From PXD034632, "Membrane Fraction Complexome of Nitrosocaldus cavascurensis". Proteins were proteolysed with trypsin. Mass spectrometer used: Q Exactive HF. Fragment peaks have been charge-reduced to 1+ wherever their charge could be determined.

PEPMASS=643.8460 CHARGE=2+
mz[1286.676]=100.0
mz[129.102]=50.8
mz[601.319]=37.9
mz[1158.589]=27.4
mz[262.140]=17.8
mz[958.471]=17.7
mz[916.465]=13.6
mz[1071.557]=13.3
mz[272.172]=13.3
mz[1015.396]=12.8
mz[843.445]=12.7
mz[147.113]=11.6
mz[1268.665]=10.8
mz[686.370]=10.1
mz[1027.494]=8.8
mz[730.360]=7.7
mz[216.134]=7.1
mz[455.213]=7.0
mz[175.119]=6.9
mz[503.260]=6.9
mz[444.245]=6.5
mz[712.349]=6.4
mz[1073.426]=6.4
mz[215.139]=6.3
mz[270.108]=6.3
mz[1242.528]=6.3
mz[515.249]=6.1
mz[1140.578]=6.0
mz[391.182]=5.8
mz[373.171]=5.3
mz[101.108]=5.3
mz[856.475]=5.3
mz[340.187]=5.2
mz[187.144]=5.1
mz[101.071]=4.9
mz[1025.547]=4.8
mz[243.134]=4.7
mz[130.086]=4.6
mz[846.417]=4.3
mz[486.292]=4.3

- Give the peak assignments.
  101.108  a1
129.102  y1-H2O
130.086  y1-NH3
147.113  y1
215.139  IE-CO internal
216.134  b2
243.134  IE internal
262.140  y2
340.187  IEP internal
373.171  y3-H2O
391.182  y3
444.245  b4
455.213  DIEP internal
601.319  y5
686.370  b6
712.349  y6-H2O
730.360  y6
843.445  y7
958.471  y8
1025.547  b9
1071.557  y9
1140.578  b10
1158.589  y10
1286.676  p

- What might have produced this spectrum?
  KSIDIEPLEDK (near certain, 99%)

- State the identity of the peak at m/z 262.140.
  The peak at m/z 262.140 belongs to y2, i.e. the last 2 residues (DK), charge 1+.

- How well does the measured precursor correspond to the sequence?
  From the calculated m/z, 643.8456, an error of +0.7 ppm follows.